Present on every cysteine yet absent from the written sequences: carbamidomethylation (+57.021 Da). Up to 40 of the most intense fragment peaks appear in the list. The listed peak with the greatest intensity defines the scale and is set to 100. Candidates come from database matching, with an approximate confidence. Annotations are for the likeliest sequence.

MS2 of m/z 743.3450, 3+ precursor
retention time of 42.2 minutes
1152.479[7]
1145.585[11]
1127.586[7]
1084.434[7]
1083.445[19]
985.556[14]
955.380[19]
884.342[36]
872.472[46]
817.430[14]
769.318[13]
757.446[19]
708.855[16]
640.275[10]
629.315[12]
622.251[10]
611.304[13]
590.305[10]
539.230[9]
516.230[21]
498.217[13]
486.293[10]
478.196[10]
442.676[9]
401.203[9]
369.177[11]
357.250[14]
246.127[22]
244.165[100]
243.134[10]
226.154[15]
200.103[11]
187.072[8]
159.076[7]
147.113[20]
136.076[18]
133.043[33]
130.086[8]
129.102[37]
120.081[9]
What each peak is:
- 147.113: y1 +K
- 244.165: y2 +P
- 486.293: y4 +E[+14.0157]V
- 757.446: y7 +GTI
- 872.472: y8 +D
- 985.556: y9 +I
- 1145.585: y10 +C
- 539.230: b4
- 640.275: b5 +T
- 769.318: b6 +E
- 884.342: b7 +D
- 442.676: b7^2+
- 955.380: b8 +A
- 478.196: b8^2+
- 1083.445: b9 +Q
- 129.102: y1-H2O
- 130.086: y1-NH3
- 226.154: y2-H2O
- 1127.586: y10-H2O
- 159.076: internal-GT
- 187.072: internal-DA
- 200.103: internal-AQ
- 243.134: internal-E[+14.0157]V
- 133.043: immonium C(cam)
- 136.076: immonium Y
Sequences that fit:
  KCSYTEDAQCIDGTIE[+14.0157]VPK | about even, 45%
Precursor neutral mass: 2227.013 Da

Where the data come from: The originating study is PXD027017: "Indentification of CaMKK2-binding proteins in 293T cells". The analysed material came from Homo sapiens. Conditions of this sample: strain: HEK293T; material: cells; genotype: Flag empty vector; treatment: pull-down control (Flag empty vector); extract: anti-Flag immunoprecipitate. The proteins underwent trypsin digestion. Acquired on Q Exactive with HCD.